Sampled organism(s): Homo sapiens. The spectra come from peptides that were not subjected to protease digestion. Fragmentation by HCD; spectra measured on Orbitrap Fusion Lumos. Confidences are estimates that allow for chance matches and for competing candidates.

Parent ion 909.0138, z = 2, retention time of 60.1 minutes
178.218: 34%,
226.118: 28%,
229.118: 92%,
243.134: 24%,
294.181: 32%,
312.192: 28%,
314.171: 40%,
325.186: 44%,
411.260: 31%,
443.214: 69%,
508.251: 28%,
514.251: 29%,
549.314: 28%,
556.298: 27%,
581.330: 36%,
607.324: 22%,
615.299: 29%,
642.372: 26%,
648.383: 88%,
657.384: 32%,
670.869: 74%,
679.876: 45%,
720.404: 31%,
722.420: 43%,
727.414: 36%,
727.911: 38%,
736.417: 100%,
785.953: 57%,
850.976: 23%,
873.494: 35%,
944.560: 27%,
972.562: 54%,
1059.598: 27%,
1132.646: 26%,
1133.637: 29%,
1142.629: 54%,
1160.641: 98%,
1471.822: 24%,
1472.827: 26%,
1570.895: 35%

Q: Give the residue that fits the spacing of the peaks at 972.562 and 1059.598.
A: Between the peaks lies a gap of 87.036, matching serine (S), for which the residue mass is 87.032.

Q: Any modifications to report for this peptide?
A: Modifications to report: none.

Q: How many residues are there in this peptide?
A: 16 residues long.

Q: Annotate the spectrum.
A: 657.38 = y6; 549.31 = b4; 648.38 = b5; 873.49 = b7; 972.56 = b8; 1059.60 = b9; 1160.64 = b10; 679.88 = b12^2; 1471.82 = b13; 736.42 = b13^2; 1570.90 = b14; 785.95 = b14^2; 229.12 = y2-H2O; 1142.63 = b10-H2O; 670.87 = b12-H2O^2; 727.91 = b13-NH3^2; 1132.65 = a10; 226.12 = int. PQ; 294.18 = int. PTL-H2O; 312.19 = int. PTL; 325.19 = int. VPQ; 411.26 = int. PTLV; 1472.83 = b13+i

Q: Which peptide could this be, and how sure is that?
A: YTRKVPQVSTPTLVEV
Assignment confidence: 0.99

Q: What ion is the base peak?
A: Ion b13^2 is the peak at m/z 736.417: the first 13 residues (YTRKVPQVSTPTL), charge 2+.

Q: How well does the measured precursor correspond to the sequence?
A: m/z (calc) = 909.0120; error = +2.0 ppm.

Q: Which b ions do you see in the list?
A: b4, b5, b7, b8, b9, b10, b12, b13 and b14.

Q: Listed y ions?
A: y6.